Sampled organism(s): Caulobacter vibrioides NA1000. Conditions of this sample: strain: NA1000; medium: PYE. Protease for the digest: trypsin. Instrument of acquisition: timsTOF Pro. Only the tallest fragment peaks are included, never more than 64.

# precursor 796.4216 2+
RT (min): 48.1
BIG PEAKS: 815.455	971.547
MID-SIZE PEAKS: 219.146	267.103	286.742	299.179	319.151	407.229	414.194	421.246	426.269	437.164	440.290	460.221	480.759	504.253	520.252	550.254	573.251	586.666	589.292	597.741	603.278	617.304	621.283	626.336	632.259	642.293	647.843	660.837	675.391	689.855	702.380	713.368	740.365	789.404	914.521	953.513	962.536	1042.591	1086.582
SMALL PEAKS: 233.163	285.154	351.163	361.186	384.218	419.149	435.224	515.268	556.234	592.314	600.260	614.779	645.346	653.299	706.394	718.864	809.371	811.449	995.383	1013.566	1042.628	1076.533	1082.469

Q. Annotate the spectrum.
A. 361.186 is y3+ +ADR; 589.292 is y5+ +ID; 702.380 is y6+ +I; 815.455 is y7+ +L; 914.521 is y8+ +V; 971.547 is y9+ +G; 1042.591 is y10+ +A; 660.837 is y12++ +YD; 435.224 is b4+; 550.254 is b5+ +D; 621.283 is b6+ +A; 603.278 is b6-H2O+; 407.229 is a4+; 437.164 is SAYD internal

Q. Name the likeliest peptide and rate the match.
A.
1. LSAYDAGVLIIDADR (confidence 99%)

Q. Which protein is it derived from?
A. Aspartyl/glutamyl-tRNA(Asn/Gln) amidotransferase subunit B (gatB, Q9A5L1), residues 334 to 348.

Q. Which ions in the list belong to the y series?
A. y3, y5, y6, y7, y8, y9, y10 and y12.

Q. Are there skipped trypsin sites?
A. None present.

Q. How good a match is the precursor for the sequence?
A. The theoretical value, m/z 796.4199, yields a relative error of +2.1 ppm.